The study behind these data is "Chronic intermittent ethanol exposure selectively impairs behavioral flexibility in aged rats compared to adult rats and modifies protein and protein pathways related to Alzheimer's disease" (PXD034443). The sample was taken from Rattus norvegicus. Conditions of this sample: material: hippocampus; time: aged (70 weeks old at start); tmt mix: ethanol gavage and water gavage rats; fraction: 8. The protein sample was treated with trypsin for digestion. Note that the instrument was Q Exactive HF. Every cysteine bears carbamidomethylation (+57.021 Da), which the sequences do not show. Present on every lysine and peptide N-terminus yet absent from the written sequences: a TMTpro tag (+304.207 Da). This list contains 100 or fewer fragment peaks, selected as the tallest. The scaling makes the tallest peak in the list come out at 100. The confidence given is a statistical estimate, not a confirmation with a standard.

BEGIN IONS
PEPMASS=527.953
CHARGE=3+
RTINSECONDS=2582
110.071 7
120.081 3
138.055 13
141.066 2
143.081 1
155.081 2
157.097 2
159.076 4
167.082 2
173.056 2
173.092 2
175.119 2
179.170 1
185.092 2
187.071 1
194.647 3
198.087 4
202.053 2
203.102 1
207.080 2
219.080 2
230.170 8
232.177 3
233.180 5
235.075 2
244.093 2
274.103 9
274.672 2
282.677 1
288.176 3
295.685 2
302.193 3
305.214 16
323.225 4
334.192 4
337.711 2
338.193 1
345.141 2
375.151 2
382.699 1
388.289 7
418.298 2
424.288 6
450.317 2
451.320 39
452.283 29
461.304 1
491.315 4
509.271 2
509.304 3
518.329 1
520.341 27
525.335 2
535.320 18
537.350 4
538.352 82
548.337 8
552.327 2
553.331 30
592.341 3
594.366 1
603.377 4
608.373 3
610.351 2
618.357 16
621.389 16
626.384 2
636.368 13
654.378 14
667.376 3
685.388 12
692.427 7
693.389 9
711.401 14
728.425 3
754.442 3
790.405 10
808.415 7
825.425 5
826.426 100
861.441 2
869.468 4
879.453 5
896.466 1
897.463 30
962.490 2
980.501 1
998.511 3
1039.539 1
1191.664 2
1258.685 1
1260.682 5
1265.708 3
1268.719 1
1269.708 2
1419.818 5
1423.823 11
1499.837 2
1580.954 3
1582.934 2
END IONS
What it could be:
* FTTGDAM[Oxidation]SK: 99%
Mods: oxidation on M7; Molecular formula: C56[13C]14H114N12[15N]4O22S; Calculated mass: 1580.8365 Da; Explained intensity: 72%; Bonds covered: 8 of 8; Protein: Coactosin-like protein (Cotl1, B0BNA5); Taxon: Rattus norvegicus; Measured neutral mass: 1580.837 Da; Residues the ladder does not order: none
Explained peaks:
m/z 120.081: Imm-F
m/z 141.066: int(TG-18)
m/z 159.076: int(TG)
m/z 173.056: int(GD)
m/z 185.092: int(TT-18)
m/z 187.071: int(DA)
m/z 203.102: int(TT)
m/z 207.080: int(M[Oxidation]S-28)
m/z 219.080: int(AM[Oxidation])
m/z 235.075: int(M[Oxidation]S)
m/z 244.093: int(GDA)
m/z 274.103: int(TGD)
m/z 305.214: intact tag
m/z 334.192: y3-18^2
m/z 345.141: int(TGDA)
m/z 375.151: int(TTGD)
m/z 424.288: a1
m/z 451.320: y1
m/z 452.283: b1
m/z 520.341: y2-18
m/z 525.335: a2
m/z 535.320: b2-18
m/z 538.352: y2
m/z 553.331: b2
m/z 621.389: y3-64
m/z 626.384: a3
m/z 636.368: b3-18
m/z 654.378: b3
m/z 667.376: y3-18
m/z 685.388: y3
m/z 692.427: y4-64
m/z 693.389: b4-18
m/z 711.401: b4
m/z 808.415: b5-18
m/z 826.426: b5
m/z 869.468: a6
m/z 879.453: b6-18
m/z 897.463: b6
m/z 980.501: b7-64